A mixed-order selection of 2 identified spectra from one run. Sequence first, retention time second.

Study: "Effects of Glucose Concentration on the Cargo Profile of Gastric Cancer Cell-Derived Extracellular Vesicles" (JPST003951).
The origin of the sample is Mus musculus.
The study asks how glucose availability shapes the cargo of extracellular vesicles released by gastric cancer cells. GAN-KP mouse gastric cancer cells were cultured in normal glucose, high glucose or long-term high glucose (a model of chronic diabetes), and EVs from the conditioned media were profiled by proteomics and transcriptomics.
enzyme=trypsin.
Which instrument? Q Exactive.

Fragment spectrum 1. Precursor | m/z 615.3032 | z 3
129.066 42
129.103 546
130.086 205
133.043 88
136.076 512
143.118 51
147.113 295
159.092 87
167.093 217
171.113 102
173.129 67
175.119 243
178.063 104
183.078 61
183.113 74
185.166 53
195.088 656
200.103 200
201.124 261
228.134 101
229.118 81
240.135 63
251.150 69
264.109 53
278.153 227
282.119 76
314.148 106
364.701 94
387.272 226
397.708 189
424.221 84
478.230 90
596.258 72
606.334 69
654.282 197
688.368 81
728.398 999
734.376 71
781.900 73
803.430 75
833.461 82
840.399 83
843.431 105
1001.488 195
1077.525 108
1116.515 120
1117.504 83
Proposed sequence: GHSLSDGLDEVQKAEMK
Probability: 0.99
Runners-up: nothing close
Matched peaks: y1-H2O = 129.103, y1-NH3 = 130.086, y1 = 147.113, a2 = 167.093, b2 = 195.088, b3-H2O = 264.109, y2 = 278.153, b3 = 282.119, y4 = 478.230, y5 = 606.334, b7 = 654.282, y6 = 734.376, y14++ = 781.900, y7 = 833.461, b16-H2O++ = 840.399, y9 = 1077.525
Eluted at 27.2 min

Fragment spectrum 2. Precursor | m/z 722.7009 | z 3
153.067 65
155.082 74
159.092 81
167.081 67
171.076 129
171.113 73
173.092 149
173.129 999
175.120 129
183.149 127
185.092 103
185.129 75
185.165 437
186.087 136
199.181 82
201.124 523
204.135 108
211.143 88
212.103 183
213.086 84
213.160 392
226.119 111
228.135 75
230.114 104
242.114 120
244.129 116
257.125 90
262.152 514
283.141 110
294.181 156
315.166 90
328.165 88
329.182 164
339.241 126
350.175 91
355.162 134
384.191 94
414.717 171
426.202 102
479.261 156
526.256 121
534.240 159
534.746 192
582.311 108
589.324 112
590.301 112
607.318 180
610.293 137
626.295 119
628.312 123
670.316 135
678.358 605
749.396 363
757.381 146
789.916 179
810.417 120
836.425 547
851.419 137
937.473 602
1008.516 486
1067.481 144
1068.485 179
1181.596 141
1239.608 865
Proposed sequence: TVQTAAANAASTAATSAAQNAFK
Probability: 0.99
Runners-up: nothing close
Matched peaks: internal TA-H2O = 155.082, internal TA = 173.092, a2 = 173.129, internal AN = 186.087, b2 = 201.124, internal QT-H2O = 212.103, internal TAA-H2O = 226.119, internal VQ = 228.135, internal QT = 230.114, internal TAA = 244.129, internal AAN = 257.125, y2 = 294.181, internal TAAA = 315.166, b3 = 329.182, y4 = 479.261, y5 = 607.318, y6 = 678.358, y7 = 749.396, b8 = 757.381, b9-H2O = 810.417, y8 = 836.425, y9 = 937.473, y10 = 1008.516
Eluted at 40.9 min